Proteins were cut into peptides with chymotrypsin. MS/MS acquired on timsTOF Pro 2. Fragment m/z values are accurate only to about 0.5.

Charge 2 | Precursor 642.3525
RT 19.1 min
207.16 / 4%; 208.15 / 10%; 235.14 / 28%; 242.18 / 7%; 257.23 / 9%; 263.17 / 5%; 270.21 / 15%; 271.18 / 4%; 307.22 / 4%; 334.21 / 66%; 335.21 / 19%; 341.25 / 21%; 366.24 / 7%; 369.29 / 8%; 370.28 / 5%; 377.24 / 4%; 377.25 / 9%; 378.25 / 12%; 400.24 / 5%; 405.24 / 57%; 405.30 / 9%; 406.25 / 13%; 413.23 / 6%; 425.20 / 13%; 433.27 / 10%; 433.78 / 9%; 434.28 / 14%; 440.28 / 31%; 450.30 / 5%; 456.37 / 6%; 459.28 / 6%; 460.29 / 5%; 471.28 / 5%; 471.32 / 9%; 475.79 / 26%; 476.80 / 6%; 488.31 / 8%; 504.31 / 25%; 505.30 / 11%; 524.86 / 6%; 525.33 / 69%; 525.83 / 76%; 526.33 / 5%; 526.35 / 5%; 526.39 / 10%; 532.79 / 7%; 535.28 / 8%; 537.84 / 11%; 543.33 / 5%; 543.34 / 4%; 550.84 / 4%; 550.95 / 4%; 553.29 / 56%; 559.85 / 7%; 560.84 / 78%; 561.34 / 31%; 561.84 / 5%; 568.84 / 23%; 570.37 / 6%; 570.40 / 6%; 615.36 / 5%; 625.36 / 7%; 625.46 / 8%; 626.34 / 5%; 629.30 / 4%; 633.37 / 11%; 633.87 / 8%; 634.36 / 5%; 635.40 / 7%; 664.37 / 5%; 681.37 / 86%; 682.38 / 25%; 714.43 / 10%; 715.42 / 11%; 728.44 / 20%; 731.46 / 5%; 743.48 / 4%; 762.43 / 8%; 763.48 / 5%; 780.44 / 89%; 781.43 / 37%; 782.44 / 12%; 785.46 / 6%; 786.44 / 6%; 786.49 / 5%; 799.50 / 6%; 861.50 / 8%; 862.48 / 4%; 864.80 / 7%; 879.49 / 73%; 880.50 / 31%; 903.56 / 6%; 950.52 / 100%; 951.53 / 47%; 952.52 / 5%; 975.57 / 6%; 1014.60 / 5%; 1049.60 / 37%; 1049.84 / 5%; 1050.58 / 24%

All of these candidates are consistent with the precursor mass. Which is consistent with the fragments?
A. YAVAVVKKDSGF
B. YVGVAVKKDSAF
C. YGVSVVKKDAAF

A (YAVAVVKKDSGF). Matched b and y ions per candidate: 19 for A, 4 for B and 6 for C.

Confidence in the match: 99%
Fragment assignments: 207.16 is a2, 235.14 is b2, 334.21 is b3, 341.25 is y6++, 377.25 is a4, 405.24 is b4, 425.20 is y4, 440.28 is y8++, 475.79 is y9++, 504.31 is b5, 505.30 is b5 isotope, 525.33 is y10++, 535.28 is y5-H2O, 553.29 is y5, 560.84 is y11++, 633.37 is precursor-H2O++, 664.37 is y6-NH3, 681.37 is y6, 682.38 is y6 isotope, 714.43 is b7-NH3, 731.46 is b7, 762.43 is y7-H2O, 780.44 is y7, 781.43 is y7 isotope, 861.50 is y8-H2O, 879.49 is y8, 880.50 is y8 isotope, 950.52 is y9, 951.53 is y9 isotope, 1049.60 is y10